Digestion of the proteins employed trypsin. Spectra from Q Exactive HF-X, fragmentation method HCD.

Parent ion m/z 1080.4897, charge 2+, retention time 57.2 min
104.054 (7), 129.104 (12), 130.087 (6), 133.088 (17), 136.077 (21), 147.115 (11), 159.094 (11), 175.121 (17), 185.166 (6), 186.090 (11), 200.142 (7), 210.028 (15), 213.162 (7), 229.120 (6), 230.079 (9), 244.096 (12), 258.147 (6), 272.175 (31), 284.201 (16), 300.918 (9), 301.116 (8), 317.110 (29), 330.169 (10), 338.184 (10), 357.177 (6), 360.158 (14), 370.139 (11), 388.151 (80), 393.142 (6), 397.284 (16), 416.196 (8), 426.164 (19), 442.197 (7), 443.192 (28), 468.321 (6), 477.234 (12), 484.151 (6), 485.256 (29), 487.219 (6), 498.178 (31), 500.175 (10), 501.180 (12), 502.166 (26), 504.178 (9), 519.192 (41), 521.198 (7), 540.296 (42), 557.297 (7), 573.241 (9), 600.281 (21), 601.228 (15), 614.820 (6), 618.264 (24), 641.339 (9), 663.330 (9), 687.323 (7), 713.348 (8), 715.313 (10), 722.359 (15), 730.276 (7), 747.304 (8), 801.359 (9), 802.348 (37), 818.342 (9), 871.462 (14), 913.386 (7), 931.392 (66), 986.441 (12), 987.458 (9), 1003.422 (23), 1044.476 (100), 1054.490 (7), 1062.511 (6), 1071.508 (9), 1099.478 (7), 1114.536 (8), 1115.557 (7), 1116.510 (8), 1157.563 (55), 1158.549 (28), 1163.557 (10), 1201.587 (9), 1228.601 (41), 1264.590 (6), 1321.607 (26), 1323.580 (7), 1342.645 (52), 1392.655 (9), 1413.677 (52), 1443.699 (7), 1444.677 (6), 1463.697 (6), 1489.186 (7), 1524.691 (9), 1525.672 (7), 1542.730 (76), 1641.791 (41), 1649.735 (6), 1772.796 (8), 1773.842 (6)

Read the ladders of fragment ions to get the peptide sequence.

A neutral mass of 2158.965 Da follows from the precursor at m/z 1080.4897 with charge 2+.

With water plus a proton (19.018) as the starting point, the y ladder from the C-terminus reads:
y1 175.121: +156.103 = R
y2 338.184: +163.063 = Y
y3 485.256: +147.072 = F
y4 600.281: +115.025 = D
y5 715.313: +115.032 = D
y6 802.348: +87.035 = S
y7 931.392: +129.044 = E
y8 1044.476: +113.084 = L/I
y9 1157.563: +113.087 = L/I
y10 1228.601: +71.038 = A
y11 1342.645: +114.044 = N
y12 1413.677: +71.032 = A
y13 1542.730: +129.053 = E
y14 1641.791: +99.061 = V
From: last y ion; to: whole peptide (MH+); difference: 518.18 = a stretch of undetermined residues

b ions in order from the N-terminus, measured from a proton (1.007):
b ion 317.110: +316.103 = a stretch of undetermined residues
b ion 388.151: +71.041 = A
b ion 519.192: +131.041 = M
b ion 618.264: +99.072 = V
b ion 747.304: +129.040 = E
b ion 818.342: +71.038 = A
b ion 1003.422: +185.080 = possibly A + N, or G + Q (order not shown)
b ion 1116.510: +113.088 = L/I

So far the sequence reads [316.103 Da]AMVEANALLESDDFYR, with masses in place of the unread parts. Read L as L or I.

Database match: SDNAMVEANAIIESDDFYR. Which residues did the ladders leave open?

316.103: SDN, 316.102 by calculation
Its calculated mass is 2158.948 Da, and the precursor gives 2158.965.

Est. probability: 0.90
Peaks accounted for: y1 175.121; y2 338.184; y3 485.256; y4 600.281; y5 715.313; y6 802.348; y7 931.392; y8 1044.476; y9 1157.563; y10 1228.601; y11 1342.645; y12 1413.677; y13 1542.730; y14 1641.791; b3 317.110; b4 388.151; b5 519.192; b6 618.264; b7 747.304; b8 818.342; b10 1003.422; b11 1116.510; y7-H2O 913.386; y13-H2O 1524.691; y13-NH3 1525.672; b4-H2O 370.139; b5-H2O 501.180; b5-NH3 502.166; b6-NH3 601.228; b7-NH3 730.276; b11-NH3 1099.478; a4 360.158; int. NA 186.090; int. VE 229.120; int. DN 230.079; int. DNA 301.116; int. IES 330.169; immonium M 104.054; immonium Y 136.077